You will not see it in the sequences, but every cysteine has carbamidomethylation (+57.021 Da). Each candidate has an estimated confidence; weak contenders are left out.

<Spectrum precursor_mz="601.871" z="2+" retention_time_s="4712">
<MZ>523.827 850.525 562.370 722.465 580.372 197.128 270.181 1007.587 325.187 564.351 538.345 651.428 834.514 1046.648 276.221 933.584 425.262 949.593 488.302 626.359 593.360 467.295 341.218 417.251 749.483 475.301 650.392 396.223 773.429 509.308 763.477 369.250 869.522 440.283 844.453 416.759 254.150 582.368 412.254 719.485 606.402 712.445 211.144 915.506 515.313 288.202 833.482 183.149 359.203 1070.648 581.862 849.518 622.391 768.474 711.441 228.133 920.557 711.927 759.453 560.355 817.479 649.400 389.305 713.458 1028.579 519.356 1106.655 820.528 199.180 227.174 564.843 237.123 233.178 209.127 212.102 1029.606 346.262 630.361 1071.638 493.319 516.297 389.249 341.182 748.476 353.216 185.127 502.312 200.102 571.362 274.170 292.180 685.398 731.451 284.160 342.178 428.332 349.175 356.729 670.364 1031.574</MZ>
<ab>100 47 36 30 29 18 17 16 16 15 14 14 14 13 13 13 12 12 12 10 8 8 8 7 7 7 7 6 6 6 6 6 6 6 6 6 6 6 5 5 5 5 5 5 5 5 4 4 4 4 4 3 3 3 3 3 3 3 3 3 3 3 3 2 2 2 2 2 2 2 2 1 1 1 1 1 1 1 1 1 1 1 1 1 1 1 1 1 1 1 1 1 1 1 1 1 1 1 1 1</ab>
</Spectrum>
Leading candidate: (carb)-IPVQALLHLR
Confidence: high, 99%
PTMs: carbamylation on the N-terminus
Chemical formula: C55H95N17O13
Monoisotopic mass: 1201.7295 Da
Explained intensity: 44%
Backbone bonds with an ion: 8 of 9
Peak annotations:
y9^2 523.827
y7 850.525
y6 722.465
int. PVQ 325.187
y4 538.345
y5 651.428
y9 1046.648
y3 425.262
y8 949.593
precursor-NH3^2 593.360
y7-NH3^2 417.251
y8^2 475.301
int. PVQA 396.223
int. PVQAL 509.308
b2 254.150
int. VQAL 412.254
y9-NH3^2 515.313
y2 288.202
int. PVQALL 622.391
b3 353.216

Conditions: This sample is of Homo sapiens origin. Sample details: strain: BT-474; material: cultured breast cancer cells; extract: full proteome, hydrophilic strong anion exchange fractionation; fraction: 1. Protein cleavage by trypsin. The data were collected using HCD fragmentation.